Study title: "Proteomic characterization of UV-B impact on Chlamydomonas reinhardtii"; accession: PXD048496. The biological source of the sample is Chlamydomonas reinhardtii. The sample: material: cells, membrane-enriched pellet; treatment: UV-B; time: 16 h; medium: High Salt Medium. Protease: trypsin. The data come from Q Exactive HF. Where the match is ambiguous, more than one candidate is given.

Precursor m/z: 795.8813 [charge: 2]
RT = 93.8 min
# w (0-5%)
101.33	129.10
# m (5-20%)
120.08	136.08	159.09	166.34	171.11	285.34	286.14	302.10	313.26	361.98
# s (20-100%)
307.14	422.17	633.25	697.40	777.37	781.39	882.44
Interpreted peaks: 120.08 F immonium, 129.10 y(1)-H2O+, 171.11 b(2)+, 286.14 b(3)+, 302.10 int(GDE), 307.14 y(2)+, 422.17 y(3)+, 781.39 y(6)+, 882.44 y(7)+
Top candidate: IGDEFFTFIVDC(cam)K [firm, 99%]
Formula: C74H107N15O22S; Precursor error: +2.8 ppm; Bond coverage: 6 of 12; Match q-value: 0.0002; Source protein: T-complex protein 1 subunit gamma (CHLRE_10g443250v5, A8II42); Protein positions: 354-366; Organism: Chlamydomonas reinhardtii; Observed mass: 1589.748 Da